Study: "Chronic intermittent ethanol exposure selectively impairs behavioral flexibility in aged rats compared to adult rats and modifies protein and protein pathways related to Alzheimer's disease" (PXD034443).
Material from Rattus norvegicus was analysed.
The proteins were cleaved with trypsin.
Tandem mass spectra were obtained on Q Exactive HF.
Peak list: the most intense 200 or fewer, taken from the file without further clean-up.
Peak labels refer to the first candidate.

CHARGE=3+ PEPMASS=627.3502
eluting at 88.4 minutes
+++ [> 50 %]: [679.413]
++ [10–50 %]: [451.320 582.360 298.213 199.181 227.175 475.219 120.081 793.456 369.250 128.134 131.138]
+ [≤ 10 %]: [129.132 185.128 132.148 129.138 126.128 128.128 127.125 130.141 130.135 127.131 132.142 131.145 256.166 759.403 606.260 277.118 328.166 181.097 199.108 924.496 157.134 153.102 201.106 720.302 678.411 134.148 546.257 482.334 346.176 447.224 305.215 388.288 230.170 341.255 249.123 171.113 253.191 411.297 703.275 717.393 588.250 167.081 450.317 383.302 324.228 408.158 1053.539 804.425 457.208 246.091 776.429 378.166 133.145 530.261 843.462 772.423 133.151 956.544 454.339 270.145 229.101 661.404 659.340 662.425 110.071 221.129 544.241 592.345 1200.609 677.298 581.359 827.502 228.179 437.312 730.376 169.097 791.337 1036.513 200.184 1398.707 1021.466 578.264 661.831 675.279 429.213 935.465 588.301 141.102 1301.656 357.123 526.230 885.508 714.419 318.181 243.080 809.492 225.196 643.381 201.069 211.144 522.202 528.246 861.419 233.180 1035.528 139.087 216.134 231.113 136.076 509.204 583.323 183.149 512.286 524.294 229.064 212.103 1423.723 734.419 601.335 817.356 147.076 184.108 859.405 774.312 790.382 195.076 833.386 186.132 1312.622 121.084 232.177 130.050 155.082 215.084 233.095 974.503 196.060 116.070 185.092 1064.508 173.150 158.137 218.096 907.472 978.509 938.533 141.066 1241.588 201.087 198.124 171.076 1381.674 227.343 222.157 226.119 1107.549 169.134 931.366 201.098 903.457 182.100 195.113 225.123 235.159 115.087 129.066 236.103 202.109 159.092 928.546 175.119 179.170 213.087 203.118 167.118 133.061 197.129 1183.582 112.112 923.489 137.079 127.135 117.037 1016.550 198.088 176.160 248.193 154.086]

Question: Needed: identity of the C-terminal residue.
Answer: K (lysine).

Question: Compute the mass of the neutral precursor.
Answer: 1879.029 Da, i.e. (m/z − 1.00728) × 3.

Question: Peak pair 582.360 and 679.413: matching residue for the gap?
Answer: The spacing comes out at 97.053. That corresponds to proline (P), residue mass 97.053.

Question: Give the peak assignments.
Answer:
mz,ion
451.320,y1 +K(+304.21)
582.360,y2 +M
679.413,y3 +P
793.456,y4 +N
924.496,y5 +M
1053.539,y6 +E
1200.609,y7 +F
1301.656,y8 +T
1398.707,y9 +P
227.175,b2 +IL
298.213,b3 +A
411.297,b4 +L
482.334,b5 +A
827.502,b8 +PTF
956.544,b9 +E
661.404,y3-H2O
776.429,y4-NH3
907.472,y5-NH3
1035.528,y6-H2O
1036.513,y6-NH3
1183.582,y7-NH3
1381.674,y9-NH3
662.425,b7-H2O
809.492,b8-H2O
938.533,b9-H2O
199.181,a2
383.302,a4
454.339,a5
928.546,a9
141.102,internal AP-CO
157.134,internal LA-CO
169.097,internal AP
171.113,internal PT-CO
181.097,internal PT-H2O
184.108,internal NP-CO
185.128,internal LA
199.108,internal PT
201.106,internal PM-CO
212.103,internal NP
218.096,internal MN-CO
221.129,internal TF-CO
229.101,internal PM
231.113,internal TF-H2O
246.091,internal MN
249.123,internal TF
256.166,internal ALA
270.145,internal APT
277.118,internal FE
328.166,internal PTF-H2O
346.176,internal PTF
369.250,internal LALA
378.166,internal TFE
408.158,internal FEM
475.219,internal PTFE
509.204,internal TFEM
522.202,internal FEMN
606.260,internal PTFEM
720.302,internal PTFEMN
120.081,Imm-F
305.215,intact tag
126.128,reporter ion
127.125,reporter ion
127.131,reporter ion
127.135,reporter ion
128.128,reporter ion
128.134,reporter ion
129.132,reporter ion
129.138,reporter ion
130.135,reporter ion
130.141,reporter ion
131.138,reporter ion
131.145,reporter ion
132.142,reporter ion
132.148,reporter ion
133.145,reporter ion
133.151,reporter ion
134.148,reporter ion
121.084,Imm-F iso1
158.137,internal LA-CO iso1
182.100,internal PT-H2O iso1
186.132,internal LA iso1
200.184,a2 iso1
202.109,internal PM-CO iso1
228.179,b2 iso1

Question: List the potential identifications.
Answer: ILALAPTFEMNPMK(+304.21) (0.99)

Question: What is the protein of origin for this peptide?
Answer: Contactin-1 (Cntn1, Q63198), residues 408 to 421.